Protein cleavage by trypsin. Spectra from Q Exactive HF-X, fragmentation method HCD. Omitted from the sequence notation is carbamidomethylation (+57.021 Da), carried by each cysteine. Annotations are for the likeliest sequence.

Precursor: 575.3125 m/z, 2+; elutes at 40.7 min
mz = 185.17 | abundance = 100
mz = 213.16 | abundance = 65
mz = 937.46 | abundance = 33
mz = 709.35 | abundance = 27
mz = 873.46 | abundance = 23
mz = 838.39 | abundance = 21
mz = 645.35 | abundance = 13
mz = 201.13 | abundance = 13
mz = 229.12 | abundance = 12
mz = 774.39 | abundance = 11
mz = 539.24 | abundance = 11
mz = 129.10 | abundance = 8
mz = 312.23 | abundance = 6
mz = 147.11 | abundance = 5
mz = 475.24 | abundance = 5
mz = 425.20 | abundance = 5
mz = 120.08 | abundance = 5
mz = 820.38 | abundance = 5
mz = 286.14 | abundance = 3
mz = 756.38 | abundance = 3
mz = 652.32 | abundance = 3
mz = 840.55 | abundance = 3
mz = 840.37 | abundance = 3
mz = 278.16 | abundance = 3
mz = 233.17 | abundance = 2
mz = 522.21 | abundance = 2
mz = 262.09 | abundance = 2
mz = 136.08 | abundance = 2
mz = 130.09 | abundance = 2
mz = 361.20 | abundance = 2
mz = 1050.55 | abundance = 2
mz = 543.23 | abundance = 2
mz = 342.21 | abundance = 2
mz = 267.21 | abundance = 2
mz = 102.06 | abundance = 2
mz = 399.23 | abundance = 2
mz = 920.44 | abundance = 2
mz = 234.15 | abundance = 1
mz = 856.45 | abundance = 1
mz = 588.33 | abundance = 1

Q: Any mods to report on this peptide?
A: Yes - oxidation on M8.

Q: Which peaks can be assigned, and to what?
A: [(147.11, "y1"), (278.16, "y2"), (425.20, "y3"), (539.24, "y4"), (652.32, "y5"), (709.35, "y6"), (838.39, "y7"), (937.46, "y8"), (1050.55, "y9"), (213.16, "b2"), (312.23, "b3"), (129.10, "y1-H2O"), (130.09, "y1-NH3"), (361.20, "y3-CH4SO"), (475.24, "y4-CH4SO"), (522.21, "y4-NH3"), (588.33, "y5-CH4SO"), (645.35, "y6-CH4SO"), (774.39, "y7-CH4SO"), (820.38, "y7-H2O"), (873.46, "y8-CH4SO"), (920.44, "y8-NH3"), (185.17, "a2"), (201.13, "internal VE-CO"), (229.12, "internal VE"), (262.09, "internal NM[Oxidation]"), (286.14, "internal VEG"), (342.21, "internal IVE"), (399.23, "internal IVEG"), (102.06, "E immonium")]

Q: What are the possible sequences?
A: VIVEGINM[Oxidation]MK [good, 90%] or VIVEGINMM[Oxidation]K [speculative, 5%]
Localization is not certain.

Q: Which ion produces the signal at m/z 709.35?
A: The signal at m/z 709.35 corresponds to y6, namely the last 6 residues (GINMMK), charge 1+.